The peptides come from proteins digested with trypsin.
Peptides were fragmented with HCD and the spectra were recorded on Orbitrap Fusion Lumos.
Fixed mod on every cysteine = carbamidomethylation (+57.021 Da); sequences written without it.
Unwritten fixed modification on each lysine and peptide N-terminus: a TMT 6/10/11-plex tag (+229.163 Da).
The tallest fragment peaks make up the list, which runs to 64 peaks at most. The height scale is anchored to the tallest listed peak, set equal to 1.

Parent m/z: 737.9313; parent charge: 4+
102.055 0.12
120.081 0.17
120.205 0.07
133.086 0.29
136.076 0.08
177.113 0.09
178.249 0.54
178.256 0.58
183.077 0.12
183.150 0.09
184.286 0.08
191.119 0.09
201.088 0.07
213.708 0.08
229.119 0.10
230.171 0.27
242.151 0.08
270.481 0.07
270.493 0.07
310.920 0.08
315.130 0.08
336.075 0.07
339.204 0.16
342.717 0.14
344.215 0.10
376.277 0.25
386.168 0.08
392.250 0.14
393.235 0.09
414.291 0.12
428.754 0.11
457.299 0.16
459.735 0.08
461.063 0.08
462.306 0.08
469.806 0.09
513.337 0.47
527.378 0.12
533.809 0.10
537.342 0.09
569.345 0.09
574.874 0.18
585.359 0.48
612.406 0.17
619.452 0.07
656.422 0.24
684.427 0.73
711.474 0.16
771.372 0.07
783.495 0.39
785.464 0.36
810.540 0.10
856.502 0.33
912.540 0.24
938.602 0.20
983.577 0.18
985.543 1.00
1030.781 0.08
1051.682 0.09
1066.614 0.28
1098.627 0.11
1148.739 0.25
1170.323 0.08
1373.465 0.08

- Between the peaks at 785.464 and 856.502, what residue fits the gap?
  The spacing of 71.038 matches alanine (A), whose residue mass is 71.037.

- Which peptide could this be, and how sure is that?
  LALEEAEIAFAQGEVPIGAVVVHK [high]

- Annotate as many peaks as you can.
  m/z 985.543: b7
m/z 513.337: y2
m/z 785.464: b5
m/z 856.502: b6
m/z 230.171: intact tag
m/z 376.277: y1
m/z 1148.739: y9
m/z 656.422: b4
m/z 938.602: y7
m/z 574.874: y9++
m/z 983.577: prec+++
m/z 120.081: imm F
m/z 612.406: y3
m/z 339.204: internal PIGA
m/z 711.474: y4
m/z 102.055: imm E
m/z 527.378: b3
m/z 414.291: b2
m/z 1098.627: b8
m/z 810.540: y5
m/z 469.806: y7++
m/z 1051.682: y8
m/z 537.342: internal PIGAVV
m/z 242.151: internal IGA
m/z 386.168: internal AQGE
m/z 315.130: internal QGE

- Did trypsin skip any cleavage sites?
  Count: 0.

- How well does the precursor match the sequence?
  The calculated value is m/z 737.9270, and the resulting error is +5.8 ppm.

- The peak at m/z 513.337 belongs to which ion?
  Ion y2 is the peak at m/z 513.337: the last 2 residues (HK), charge 1+.

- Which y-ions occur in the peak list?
  y1, y2, y3, y4, y5, y7, y8 and y9.